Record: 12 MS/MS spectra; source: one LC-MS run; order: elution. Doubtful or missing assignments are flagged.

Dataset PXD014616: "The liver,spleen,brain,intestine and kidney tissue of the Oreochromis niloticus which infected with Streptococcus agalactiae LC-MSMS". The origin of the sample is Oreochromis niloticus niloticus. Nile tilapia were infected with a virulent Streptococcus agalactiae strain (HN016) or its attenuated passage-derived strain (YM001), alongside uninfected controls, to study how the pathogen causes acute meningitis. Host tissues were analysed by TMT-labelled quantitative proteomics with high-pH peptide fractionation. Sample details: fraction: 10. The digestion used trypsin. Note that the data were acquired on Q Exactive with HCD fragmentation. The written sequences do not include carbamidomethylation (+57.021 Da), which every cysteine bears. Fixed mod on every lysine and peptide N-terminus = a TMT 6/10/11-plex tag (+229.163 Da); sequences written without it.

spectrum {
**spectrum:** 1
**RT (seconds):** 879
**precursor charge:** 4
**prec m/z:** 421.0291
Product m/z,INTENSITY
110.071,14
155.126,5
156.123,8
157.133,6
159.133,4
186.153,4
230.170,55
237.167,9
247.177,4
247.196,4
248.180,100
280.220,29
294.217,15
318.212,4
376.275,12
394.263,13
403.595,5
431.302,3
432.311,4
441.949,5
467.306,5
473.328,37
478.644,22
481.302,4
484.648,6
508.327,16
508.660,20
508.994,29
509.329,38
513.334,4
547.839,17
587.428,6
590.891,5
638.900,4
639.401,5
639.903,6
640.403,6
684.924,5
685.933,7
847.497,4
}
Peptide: unknown
Observed mass: 1680.087 Da

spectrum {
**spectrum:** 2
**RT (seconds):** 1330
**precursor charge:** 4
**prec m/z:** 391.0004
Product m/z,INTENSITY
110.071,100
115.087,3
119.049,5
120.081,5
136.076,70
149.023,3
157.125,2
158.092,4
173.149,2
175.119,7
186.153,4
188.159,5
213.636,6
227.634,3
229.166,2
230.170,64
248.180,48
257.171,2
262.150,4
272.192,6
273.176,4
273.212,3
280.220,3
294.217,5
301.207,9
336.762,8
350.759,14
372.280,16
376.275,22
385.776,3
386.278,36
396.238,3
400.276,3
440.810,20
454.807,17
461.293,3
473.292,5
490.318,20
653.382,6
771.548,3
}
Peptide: IKAYNHK
Estimated probability: 35%
Competing matches: none in contention
Observed mass: 1559.972 Da
Marked peaks: 376.28 y1 +K, 257.17 y2^2 +H, 350.76 b2^2 +IK, 771.55 b3 +A, 386.28 b3^2, 110.07 immonium H, 136.08 immonium Y, 230.17 cleaved tag

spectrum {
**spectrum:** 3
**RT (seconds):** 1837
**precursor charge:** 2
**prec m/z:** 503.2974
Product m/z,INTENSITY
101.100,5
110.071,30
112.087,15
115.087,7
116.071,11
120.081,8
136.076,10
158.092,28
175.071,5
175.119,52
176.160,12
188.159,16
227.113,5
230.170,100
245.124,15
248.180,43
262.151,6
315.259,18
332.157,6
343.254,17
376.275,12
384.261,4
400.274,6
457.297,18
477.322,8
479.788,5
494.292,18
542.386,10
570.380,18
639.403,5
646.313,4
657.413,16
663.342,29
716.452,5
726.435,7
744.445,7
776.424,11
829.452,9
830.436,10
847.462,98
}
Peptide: IGGLSSSR
Estimated probability: 95%
Competing matches: none in contention
Explained intensity: 56% | Observed mass: 1004.580 Da
Marked peaks: 175.12 y1 +R, 262.15 y2 +S, 663.34 y7, 343.25 b1 +I, 400.27 b2 +G, 457.30 b3 +G, 570.38 b4 +L, 657.41 b5 +S, 744.45 b6 +S, 158.09 y1-NH3, 245.12 y2-NH3, 332.16 y3-NH3, 646.31 y7-NH3, 639.40 b5-H2O, 726.44 b6-H2O, 315.26 a1, 542.39 a4, 716.45 a6, 494.29 parent-H2O^2, 112.09 immonium R-NH3, 230.17 cleaved tag

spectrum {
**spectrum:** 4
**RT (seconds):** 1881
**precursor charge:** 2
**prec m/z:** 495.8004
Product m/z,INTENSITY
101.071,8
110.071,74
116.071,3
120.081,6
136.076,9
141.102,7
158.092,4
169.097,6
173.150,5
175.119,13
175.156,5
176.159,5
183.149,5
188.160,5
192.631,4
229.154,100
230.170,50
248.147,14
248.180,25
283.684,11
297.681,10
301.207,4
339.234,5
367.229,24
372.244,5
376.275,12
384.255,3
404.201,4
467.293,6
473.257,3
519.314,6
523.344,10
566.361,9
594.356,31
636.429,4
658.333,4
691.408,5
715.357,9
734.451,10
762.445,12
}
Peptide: HQVPAPI
Estimated probability: 25%
Competing matches: none in contention
Observed mass: 989.586 Da
Marked peaks: 229.15 y2 +PI, 367.23 b1 +H, 594.36 b3 +QV, 691.41 b4 +P, 762.45 b5 +A, 339.23 a1, 467.29 a2, 566.36 a3, 734.45 a5, 141.10 int. PA-CO, 169.10 int. PA, 101.07 immonium Q, 110.07 immonium H, 230.17 cleaved tag

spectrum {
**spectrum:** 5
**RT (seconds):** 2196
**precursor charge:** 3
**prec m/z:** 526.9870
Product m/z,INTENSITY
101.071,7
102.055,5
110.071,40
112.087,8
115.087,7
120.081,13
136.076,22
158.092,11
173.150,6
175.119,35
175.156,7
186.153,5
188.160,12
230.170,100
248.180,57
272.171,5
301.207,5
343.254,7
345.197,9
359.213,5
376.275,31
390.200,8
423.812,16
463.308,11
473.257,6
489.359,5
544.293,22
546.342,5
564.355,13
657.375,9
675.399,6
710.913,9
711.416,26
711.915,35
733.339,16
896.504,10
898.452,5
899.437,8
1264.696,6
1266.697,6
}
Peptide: CEVDLKK
Estimated probability: 35%
Competing matches: none in contention
Observed mass: 1577.939 Da
Marked peaks: 376.28 y1 +K, 423.81 y3^2 +LK, 390.20 b1 +C, 733.34 b4 +EVD, 102.06 immonium E, 230.17 cleaved tag

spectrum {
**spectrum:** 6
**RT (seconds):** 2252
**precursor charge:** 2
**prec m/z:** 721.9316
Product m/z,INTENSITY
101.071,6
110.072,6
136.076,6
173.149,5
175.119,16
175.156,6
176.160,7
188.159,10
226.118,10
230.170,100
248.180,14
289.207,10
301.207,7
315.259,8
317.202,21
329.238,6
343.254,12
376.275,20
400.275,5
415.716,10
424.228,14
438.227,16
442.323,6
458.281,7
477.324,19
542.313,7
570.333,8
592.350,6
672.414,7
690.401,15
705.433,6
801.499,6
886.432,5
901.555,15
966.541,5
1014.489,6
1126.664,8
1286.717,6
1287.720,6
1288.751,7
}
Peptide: SPQPVIDTK
Estimated probability: 95%
Competing matches: none in contention
Explained intensity: 49% | Observed mass: 1441.849 Da
Marked peaks: 376.28 y1 +K, 477.32 y2 +T, 592.35 y3 +D, 705.43 y4 +I, 901.56 y6 +PV, 1126.66 y8 +PQ, 317.20 b1 +S, 542.31 b3 +PQ, 966.54 b7, 289.21 a1, 101.07 immonium Q, 230.17 cleaved tag

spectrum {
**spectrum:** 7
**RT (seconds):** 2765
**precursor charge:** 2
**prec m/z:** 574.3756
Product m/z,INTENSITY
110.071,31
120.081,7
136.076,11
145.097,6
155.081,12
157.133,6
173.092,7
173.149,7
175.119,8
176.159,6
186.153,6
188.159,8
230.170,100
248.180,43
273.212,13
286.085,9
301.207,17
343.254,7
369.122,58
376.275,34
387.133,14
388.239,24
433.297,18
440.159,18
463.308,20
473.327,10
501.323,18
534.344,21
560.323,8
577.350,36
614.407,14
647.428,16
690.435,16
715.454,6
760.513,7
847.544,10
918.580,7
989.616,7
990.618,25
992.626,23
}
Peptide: ASILTGK
Estimated probability: 90%
Competing matches: none in contention
Explained intensity: 43% | Observed mass: 1146.737 Da
Marked peaks: 376.28 y1 +K, 433.30 y2 +G, 534.34 y3 +T, 647.43 y4 +L, 760.51 y5 +I, 847.54 y6 +S, 301.21 b1 +A, 388.24 b2 +S, 501.32 b3 +I, 614.41 b4 +L, 715.45 b5 +T, 273.21 a1, 473.33 a3, 230.17 cleaved tag

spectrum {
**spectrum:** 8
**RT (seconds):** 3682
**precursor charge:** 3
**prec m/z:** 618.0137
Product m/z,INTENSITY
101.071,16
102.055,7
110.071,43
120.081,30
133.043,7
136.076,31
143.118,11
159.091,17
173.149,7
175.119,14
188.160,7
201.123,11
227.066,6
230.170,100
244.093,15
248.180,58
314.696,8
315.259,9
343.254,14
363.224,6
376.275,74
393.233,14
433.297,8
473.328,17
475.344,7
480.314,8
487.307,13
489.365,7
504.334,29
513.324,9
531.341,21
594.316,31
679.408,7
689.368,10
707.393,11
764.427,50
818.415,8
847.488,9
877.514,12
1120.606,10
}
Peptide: YSNLGLQDIDQK
Estimated probability: 95%
Competing matches: none in contention
Explained intensity: 40% | Observed mass: 1851.019 Da
Marked peaks: 376.28 y1 +K, 504.33 y2 +Q, 847.49 y5 +DID, 393.23 b1 +Y, 594.32 b3 +SN, 707.39 b4 +L, 764.43 b5 +G, 877.51 b6 +L, 1120.61 b8 +QD, 487.31 y2-NH3, 679.41 a4, 101.07 immonium Q, 136.08 immonium Y

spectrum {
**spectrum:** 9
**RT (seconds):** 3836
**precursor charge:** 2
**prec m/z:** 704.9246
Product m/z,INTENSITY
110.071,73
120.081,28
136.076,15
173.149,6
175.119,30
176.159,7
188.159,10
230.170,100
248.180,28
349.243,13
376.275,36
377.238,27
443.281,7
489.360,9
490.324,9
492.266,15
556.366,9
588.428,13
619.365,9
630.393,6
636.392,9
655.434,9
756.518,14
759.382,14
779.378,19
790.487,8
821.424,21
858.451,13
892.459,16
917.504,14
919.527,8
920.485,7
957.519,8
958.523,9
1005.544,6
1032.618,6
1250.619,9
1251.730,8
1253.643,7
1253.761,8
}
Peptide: FIESDVLK
Estimated probability: 90%
Competing matches: none in contention
Explained intensity: 44% | Observed mass: 1407.835 Da
Marked peaks: 376.28 y1 +K, 489.36 y2 +L, 588.43 y3 +V, 790.49 y5 +SD, 919.53 y6 +E, 1032.62 y7 +I, 377.24 b1 +F, 490.32 b2 +I, 619.37 b3 +E, 821.42 b5 +SD, 920.49 b6 +V, 349.24 a1, 120.08 immonium F, 230.17 cleaved tag

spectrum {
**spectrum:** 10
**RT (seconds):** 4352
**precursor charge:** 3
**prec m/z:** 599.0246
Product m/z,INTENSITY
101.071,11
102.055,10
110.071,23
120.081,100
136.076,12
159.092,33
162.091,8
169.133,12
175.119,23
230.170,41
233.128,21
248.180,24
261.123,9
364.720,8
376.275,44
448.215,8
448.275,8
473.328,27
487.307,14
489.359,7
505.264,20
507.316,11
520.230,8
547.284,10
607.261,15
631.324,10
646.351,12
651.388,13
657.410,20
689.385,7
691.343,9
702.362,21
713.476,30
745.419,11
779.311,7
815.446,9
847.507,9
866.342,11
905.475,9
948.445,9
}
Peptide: unknown
Observed mass: 1794.052 Da
A peptide near this m/z would explain some peaks: SGMWQEVVVVSADR (3+), giving 175.12 y1, 448.22 y4, 505.26 b3, 547.28 y5, 646.35 y6, 691.34 b4, 745.42 y7, 948.45 b6

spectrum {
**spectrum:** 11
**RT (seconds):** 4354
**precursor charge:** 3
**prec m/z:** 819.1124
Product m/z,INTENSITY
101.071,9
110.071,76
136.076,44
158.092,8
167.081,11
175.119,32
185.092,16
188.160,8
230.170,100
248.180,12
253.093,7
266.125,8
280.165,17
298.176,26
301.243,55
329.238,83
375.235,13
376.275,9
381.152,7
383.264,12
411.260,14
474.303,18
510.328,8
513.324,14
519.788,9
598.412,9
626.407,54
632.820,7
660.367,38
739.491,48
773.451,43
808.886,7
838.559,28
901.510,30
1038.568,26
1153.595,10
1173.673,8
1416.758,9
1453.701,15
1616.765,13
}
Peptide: unknown
Observed mass: 2454.315 Da

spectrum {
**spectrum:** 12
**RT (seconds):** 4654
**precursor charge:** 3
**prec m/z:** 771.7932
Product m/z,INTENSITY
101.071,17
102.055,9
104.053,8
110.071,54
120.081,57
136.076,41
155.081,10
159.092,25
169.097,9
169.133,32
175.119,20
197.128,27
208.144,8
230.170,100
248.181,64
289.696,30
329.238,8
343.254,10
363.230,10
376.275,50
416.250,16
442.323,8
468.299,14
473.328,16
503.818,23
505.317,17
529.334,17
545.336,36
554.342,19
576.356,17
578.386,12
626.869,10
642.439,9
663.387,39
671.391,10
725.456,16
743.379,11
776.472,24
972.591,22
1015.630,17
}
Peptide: unknown
Observed mass: 2312.358 Da